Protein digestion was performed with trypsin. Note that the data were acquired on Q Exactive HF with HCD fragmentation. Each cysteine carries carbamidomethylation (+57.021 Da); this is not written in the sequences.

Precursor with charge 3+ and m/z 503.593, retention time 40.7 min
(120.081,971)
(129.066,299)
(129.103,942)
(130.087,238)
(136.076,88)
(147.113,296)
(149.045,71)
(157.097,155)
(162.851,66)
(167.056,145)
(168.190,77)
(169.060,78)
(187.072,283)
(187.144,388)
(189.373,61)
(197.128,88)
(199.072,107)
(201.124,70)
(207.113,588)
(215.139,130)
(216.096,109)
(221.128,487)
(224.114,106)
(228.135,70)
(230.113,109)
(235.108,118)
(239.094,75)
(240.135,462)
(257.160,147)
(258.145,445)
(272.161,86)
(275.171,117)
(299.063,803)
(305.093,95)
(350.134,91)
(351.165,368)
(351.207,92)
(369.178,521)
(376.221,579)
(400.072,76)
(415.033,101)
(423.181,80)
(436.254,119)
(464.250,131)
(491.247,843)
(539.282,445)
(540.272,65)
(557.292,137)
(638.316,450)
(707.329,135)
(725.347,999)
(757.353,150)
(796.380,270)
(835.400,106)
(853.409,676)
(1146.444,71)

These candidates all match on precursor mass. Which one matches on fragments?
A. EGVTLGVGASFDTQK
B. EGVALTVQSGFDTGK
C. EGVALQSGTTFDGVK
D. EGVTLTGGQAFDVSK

A. b and y ions matched: 10 for A, 2 for B, 2 for C and 2 for D.

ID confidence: very strong
Fragment assignments:
imm(F) 120.081
internal GA 129.066
y1-H2O 129.103
y1-NH3 130.087
y1 147.113
internal GV 157.097
b2-H2O 169.060
b2 187.072
internal TL-CO 187.144
internal TL-H2O 197.128
internal VT 201.124
internal SF-CO 207.113
internal TL 215.139
internal GAS 216.096
internal VGA 228.135
internal TQ 230.113
internal SF 235.108
y2-H2O 257.160
a3 258.145
internal TLG 272.161
y2 275.171
internal SFD 350.134
b4-H2O 369.178
y3 376.221
y4 491.247
b6-H2O 539.282
b6 557.292
y5 638.316
y6-H2O 707.329
y6 725.347
y7 796.380
y8-H2O 835.400
y8 853.409